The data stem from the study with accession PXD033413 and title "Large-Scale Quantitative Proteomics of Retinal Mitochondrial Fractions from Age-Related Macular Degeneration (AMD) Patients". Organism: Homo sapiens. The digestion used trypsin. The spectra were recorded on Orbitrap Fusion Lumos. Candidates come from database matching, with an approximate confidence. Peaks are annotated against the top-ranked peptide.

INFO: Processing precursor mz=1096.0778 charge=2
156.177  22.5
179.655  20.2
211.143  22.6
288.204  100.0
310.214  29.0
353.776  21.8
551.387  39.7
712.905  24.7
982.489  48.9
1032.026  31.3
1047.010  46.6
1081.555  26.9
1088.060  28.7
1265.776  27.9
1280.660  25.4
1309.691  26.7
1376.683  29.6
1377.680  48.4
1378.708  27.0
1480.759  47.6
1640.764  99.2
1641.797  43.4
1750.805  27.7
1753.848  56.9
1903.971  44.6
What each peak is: {"y2": 288.204, "y8": 982.489, "y9": 1081.555, "y13": 1480.759, "y14": 1640.764, "y15": 1753.848, "y18++": 1032.026, "b5": 551.387, "b17": 1903.971, "int(PL)": 211.143}
Interpretation: KPLVLC(+57.02)GDLNVAHEEIDLR
Match probability: 90%
Chemical formula: C95H159N27O30S | Share of listed intensity explained: 54% | Bonds covered: 7 of 18 | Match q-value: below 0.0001